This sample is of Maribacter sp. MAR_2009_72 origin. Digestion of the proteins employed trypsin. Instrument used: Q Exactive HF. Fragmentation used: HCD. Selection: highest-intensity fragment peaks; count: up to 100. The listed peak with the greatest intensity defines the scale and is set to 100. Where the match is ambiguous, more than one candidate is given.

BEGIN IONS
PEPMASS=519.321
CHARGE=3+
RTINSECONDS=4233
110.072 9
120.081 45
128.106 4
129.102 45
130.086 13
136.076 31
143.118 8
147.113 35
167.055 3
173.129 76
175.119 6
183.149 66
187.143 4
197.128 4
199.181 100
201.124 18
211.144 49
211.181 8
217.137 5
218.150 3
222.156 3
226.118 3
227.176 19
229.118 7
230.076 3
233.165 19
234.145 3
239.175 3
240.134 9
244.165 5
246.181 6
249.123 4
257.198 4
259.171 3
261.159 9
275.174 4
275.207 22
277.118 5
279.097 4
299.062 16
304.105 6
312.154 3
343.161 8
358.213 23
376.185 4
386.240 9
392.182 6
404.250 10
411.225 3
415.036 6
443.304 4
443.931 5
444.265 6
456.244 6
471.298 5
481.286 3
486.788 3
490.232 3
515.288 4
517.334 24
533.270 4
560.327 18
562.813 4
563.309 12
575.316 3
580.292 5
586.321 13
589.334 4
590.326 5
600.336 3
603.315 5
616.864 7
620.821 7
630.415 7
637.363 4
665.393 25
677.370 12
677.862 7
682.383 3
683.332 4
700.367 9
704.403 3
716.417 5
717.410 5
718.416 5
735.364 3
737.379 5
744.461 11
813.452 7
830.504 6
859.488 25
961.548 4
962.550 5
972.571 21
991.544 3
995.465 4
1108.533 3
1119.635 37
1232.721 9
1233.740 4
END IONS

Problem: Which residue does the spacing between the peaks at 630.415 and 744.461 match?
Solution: Between the peaks lies a gap of 114.046, matching asparagine (N), for which the residue mass is 114.043.

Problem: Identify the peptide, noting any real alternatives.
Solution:
#1 LIPLFIN(deam)NIIEKK: 0.95

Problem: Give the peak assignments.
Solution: 120.081 = F immonium, 129.102 = y1-H2O, 130.086 = y1-NH3, 147.113 = y1, 199.181 = a2, 227.176 = b2, 257.198 = y2-H2O, 259.171 = y4^2, 275.207 = y2, 343.161 = IN(deam)N internal, 358.213 = PLF internal, 376.185 = FIN(deam) internal, 386.240 = y3-H2O, 404.250 = y3, 443.931 = y11^3, 444.265 = y11^3 M+1, 456.244 = IN(deam)NI internal, 471.298 = IPLF internal, 486.788 = y8^2, 490.232 = FIN(deam)N internal, 517.334 = y4, 560.327 = y9^2, 586.321 = PLFIN(deam) internal, 616.864 = y10^2, 630.415 = y5, 665.393 = y11^2, 700.367 = PLFIN(deam)N internal, 744.461 = y6, 859.488 = y7, 972.571 = y8, 1119.635 = y9, 1232.721 = y10